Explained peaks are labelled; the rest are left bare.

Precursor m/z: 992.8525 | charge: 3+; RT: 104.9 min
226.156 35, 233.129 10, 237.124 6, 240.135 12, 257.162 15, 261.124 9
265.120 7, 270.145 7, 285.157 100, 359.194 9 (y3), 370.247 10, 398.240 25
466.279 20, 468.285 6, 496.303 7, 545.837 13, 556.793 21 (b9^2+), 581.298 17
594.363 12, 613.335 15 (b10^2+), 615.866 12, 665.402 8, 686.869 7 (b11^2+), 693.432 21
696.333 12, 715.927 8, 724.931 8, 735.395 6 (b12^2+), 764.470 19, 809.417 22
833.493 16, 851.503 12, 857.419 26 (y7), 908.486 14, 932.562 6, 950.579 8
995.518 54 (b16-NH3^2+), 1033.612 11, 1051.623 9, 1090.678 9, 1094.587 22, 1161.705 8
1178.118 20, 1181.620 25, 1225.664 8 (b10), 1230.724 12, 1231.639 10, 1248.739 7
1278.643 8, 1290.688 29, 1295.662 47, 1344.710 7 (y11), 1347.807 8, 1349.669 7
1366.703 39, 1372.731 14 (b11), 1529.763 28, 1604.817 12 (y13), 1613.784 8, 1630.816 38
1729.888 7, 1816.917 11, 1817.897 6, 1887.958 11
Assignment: K(cam)VLVYHEGELFPYLFNIPHYTPDK
How sure: 25%
Also possible: KVLVYH(cam)EGELFPYLFNIPHYTPDK, 10%

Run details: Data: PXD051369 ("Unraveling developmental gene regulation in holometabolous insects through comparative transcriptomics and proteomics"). Species: Bombyx mori. Sample conditions: material: whole animal; time: pupa, day 3 post-pupation; stage: pupa. Protease: trypsin. Setup: Orbitrap Exploris 480, HCD.